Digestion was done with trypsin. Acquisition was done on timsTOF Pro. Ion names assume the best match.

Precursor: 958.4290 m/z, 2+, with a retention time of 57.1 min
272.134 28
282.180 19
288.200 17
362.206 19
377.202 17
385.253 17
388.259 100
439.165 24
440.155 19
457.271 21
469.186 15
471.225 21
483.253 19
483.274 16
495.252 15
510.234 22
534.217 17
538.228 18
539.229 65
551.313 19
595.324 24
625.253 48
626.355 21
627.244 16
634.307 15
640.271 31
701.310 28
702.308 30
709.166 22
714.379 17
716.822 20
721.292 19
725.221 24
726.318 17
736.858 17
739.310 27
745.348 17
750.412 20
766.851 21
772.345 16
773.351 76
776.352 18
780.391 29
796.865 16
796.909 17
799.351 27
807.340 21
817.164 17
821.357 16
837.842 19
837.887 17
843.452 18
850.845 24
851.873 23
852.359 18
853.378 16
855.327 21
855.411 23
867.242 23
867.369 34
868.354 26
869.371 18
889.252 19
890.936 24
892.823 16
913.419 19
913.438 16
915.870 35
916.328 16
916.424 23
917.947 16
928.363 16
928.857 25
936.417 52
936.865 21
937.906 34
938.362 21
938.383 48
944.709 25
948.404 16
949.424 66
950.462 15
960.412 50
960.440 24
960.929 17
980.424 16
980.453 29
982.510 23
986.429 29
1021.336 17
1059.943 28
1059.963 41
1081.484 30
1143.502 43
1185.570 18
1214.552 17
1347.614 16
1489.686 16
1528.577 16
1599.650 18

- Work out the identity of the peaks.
  y4: 388.259
y5: 551.313
y6: 702.308
y7: 773.351
y8: 936.417
y14++: 796.865
b4: 439.165
b5: 538.228
b6: 625.253
b7: 739.310
b8: 867.369
b9: 980.453
b10: 1143.502
b11: 1214.552
b13: 1528.577
b14: 1599.650
b7-H2O: 721.292
a5: 510.234
p-H2O++: 949.424

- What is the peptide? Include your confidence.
  1. DHADVSNQLYAC(+47.98)YAIGK (prob. 85%)

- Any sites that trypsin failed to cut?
  No missed cleavages.

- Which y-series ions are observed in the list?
  y4, y5, y6, y7, y8 and y14.

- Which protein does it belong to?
  V-type proton ATPase subunit B, brain isoform (ATP6V1B2, P21281), residues 414 to 430.

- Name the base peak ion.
  Peak m/z 388.259 -> y4: the last 4 residues (AIGK), charge 1+.